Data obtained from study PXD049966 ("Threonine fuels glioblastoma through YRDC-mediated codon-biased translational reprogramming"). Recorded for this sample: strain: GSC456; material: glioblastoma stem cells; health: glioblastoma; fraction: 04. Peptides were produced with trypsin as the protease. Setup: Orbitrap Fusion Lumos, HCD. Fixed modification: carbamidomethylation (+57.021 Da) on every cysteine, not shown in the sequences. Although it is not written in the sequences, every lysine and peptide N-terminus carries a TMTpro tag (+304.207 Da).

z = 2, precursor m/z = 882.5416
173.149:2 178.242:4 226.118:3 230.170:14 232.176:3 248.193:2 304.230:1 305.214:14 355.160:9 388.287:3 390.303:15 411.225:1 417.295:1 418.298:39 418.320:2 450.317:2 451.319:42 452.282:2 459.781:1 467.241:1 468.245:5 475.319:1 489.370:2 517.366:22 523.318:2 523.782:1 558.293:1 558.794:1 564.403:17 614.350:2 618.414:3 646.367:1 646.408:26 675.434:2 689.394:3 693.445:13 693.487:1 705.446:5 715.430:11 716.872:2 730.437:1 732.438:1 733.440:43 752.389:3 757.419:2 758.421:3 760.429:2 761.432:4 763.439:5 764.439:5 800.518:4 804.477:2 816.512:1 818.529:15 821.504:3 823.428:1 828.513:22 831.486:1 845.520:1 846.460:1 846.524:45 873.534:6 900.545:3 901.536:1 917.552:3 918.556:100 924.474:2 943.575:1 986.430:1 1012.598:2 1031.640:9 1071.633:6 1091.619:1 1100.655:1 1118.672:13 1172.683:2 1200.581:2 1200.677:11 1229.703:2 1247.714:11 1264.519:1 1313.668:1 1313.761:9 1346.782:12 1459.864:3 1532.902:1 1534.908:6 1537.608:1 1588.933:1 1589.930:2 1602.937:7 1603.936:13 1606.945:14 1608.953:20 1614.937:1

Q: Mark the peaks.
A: 451.32 y1 | 564.40 y2 | 693.45 y3 | 821.50 y4 | 918.56 y5 | 459.78 y5^2+ | 1031.64 y6 | 1118.67 y7 | 1247.71 y8 | 1346.78 y9 | 418.30 b1 | 517.37 b2 | 646.41 b3 | 733.44 b4 | 846.52 b5 | 943.58 b6 | 1071.63 b7 | 1200.68 b8 | 1313.76 b9 | 675.43 y3-H2O | 804.48 y4-NH3 | 900.55 y5-H2O | 901.54 y5-NH3 | 1100.66 y7-H2O | 1229.70 y8-H2O | 715.43 b4-H2O | 828.51 b5-H2O | 390.30 a1 | 489.37 a2 | 618.41 a3 | 705.45 a4 | 818.53 a5 | 1172.68 a8 | 873.53 precursor-H2O^2+ | 226.12 internal PQ | 355.16 internal PQE | 468.25 internal LPQE | 305.21 cleaved tag

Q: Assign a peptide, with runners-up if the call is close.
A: LVESLPQEIK [99%]

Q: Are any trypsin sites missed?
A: Missed sites: 0.

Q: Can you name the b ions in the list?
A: b1, b2, b3, b4, b5, b6, b7, b8 and b9.

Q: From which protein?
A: Large ribosomal subunit protein bL12m (MRPL12, P52815), residues 164 to 173.